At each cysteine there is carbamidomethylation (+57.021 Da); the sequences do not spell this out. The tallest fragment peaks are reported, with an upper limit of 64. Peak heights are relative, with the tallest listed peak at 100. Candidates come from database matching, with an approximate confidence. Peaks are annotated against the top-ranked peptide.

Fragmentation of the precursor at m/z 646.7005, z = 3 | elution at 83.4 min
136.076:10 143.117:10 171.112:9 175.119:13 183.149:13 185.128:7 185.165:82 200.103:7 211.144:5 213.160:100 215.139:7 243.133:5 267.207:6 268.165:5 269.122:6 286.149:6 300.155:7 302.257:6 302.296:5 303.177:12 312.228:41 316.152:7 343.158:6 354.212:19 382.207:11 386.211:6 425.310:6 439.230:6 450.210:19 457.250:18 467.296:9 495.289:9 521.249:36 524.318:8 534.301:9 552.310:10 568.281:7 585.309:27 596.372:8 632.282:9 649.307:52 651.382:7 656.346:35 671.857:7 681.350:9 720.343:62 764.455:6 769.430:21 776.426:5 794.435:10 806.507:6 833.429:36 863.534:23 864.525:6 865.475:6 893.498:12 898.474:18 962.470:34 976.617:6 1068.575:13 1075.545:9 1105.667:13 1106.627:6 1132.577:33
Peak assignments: y1 +R = 175.12, y2 +Q = 303.18, y3 +M[Oxidation] = 450.21, y4 +A = 521.25, y5 +Q = 649.31, y6 +A = 720.34, y7 +L = 833.43, y8 +E = 962.47, y9 +L = 1075.55, y10 +G = 1132.58, y12 2+ +PI = 671.86, b2 +LV = 213.16, b3 +V = 312.23, b4 +I = 425.31, b7 +GGG = 596.37, b9 +PI = 806.51, b10 +G = 863.53, b11 +L = 976.62, b12 +E = 1105.67, y2-NH3 = 286.15, y3-CH4SO = 386.21, y4-CH4SO = 457.25, y5-CH4SO = 585.31, y5-NH3 = 632.28, y6-CH4SO = 656.35, y7-CH4SO = 769.43, y8-CH4SO = 898.47, y10-CH4SO = 1068.58, a2 = 185.17, int IG-CO = 143.12, int IG = 171.11, int PI-CO = 183.15, int LA = 185.13, int AQ = 200.10, int PI = 211.14, int LE-CO = 215.14, int LE = 243.13, int GPI = 268.17, int GGGP = 269.12, int GLE = 300.16
Best candidate: LVVIGGGPIGLELAQAM[Oxidation]QR (high, 99%)
Modifications: oxidation on M17; Error: +1.5 ppm; Backbone bonds with an ion: 14 of 18; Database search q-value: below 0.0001; Protein: Mercuric reductase A (Esi_0098_0083, D7G9I3)

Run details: The sample is from Ectocarpus siliculosus. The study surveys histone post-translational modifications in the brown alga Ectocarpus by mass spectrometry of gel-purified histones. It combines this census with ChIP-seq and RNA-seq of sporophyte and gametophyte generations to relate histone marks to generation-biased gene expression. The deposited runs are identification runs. Recorded for this sample: strain: Ec32; material: histones from isolated nuclei; extract: acid-extracted histones, SDS-PAGE gel band, protease digest. Digestion of the proteins employed trypsin. The spectra come from Q Exactive HF-X, and fragmentation was by HCD.